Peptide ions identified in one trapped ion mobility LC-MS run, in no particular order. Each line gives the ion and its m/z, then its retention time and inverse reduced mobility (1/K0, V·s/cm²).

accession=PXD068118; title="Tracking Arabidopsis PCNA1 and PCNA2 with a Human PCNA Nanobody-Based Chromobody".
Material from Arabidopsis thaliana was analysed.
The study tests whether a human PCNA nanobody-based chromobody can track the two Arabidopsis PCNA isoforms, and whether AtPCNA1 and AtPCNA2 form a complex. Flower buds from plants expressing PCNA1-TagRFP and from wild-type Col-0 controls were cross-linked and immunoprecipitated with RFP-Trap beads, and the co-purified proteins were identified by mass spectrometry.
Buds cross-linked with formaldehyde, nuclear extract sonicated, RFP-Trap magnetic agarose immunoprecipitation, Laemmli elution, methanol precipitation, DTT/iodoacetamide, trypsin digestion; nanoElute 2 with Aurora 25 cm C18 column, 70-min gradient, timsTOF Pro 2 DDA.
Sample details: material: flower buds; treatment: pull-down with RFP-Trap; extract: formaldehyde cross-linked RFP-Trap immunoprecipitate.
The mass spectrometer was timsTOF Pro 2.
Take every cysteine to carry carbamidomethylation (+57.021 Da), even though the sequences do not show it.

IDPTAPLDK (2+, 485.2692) RT 25.5 min; 1/K0 = 0.801
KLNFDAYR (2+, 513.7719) RT 23.2 min; 1/K0 = 0.855
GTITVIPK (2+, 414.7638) RT 28.4 min; 1/K0 = 0.778
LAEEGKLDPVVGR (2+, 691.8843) RT 25.0 min; 1/K0 = 1.003
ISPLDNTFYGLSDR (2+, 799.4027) RT 58.9 min; 1/K0 = 1.044
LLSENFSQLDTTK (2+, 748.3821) RT 42.8 min; 1/K0 = 1.009
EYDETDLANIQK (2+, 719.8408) RT 28.0 min; 1/K0 = 0.993
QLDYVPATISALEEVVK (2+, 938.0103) RT 76.9 min; 1/K0 = 1.149
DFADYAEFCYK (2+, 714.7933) RT 49.8 min; 1/K0 = 0.963
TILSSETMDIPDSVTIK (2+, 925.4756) RT 62.5 min; 1/K0 = 1.133
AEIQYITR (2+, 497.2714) RT 23.6 min; 1/K0 = 0.831
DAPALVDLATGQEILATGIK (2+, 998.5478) RT 75.7 min; 1/K0 = 1.204
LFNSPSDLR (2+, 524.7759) RT 30.4 min; 1/K0 = 0.840
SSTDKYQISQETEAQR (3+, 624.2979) RT 14.0 min; 1/K0 = 0.805
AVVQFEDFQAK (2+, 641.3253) RT 42.8 min; 1/K0 = 0.930
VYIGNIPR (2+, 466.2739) RT 30.3 min; 1/K0 = 0.832